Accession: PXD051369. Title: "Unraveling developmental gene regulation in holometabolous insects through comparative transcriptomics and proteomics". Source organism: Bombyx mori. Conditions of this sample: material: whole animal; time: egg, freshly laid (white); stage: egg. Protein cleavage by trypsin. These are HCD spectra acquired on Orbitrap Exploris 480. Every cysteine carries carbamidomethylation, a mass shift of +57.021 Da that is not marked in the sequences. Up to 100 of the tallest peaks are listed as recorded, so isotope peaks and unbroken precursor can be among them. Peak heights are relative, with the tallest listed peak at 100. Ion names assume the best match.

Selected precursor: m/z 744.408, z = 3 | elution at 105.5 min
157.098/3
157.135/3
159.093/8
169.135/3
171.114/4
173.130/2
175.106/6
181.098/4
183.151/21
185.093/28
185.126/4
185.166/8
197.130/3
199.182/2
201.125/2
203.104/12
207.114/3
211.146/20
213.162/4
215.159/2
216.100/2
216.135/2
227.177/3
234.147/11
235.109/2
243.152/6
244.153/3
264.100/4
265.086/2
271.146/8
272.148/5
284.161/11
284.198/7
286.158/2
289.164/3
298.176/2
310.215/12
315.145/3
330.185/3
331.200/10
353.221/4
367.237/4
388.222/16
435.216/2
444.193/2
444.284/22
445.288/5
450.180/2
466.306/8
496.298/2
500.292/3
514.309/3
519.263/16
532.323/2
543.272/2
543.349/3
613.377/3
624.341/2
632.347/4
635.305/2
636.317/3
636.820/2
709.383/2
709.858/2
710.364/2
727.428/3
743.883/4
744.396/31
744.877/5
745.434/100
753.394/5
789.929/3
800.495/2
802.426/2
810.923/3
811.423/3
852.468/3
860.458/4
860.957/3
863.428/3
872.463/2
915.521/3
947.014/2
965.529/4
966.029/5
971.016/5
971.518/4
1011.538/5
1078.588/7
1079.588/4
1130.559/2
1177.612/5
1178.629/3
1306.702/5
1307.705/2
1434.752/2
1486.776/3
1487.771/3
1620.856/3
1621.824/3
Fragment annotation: 234.147: y2, 444.284: y4, 543.349: y5, 800.495: y7, 915.521: y8, 1078.588: y9, 1306.702: y11, 1434.752: y12, 1620.856: y13, 810.923: y13++, 860.458: y14++, 965.529: y16++, 203.104: b2, 216.135: y2-H2O, 185.093: b2-H2O, 284.161: b3-H2O, 298.176: int TVP, 310.215: int VPI, 444.193: int WQE, 496.298: int PIVW, 753.394: int PIVWQE, 159.093: immonium W, 445.288: y4 iso1, 811.423: y13++ iso1, 860.957: y14++ iso1, 966.029: y16++ iso1, 1079.588: y9 iso1, 1307.705: y11 iso1
Top candidate: TTVPIVWQEVYDEKVPISK 0.98
Modified residues: none | Elemental formula: C104H163N23O31 | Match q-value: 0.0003 | Source protein: Beta-hexosaminidase (A0A8R2AJL6) | Species: Bombyx mori | Precursor neutral mass: 2230.202 Da | Residues whose order the peaks leave open: P4-I5, E9-V10, E13-K14, P16-I17, S18-K19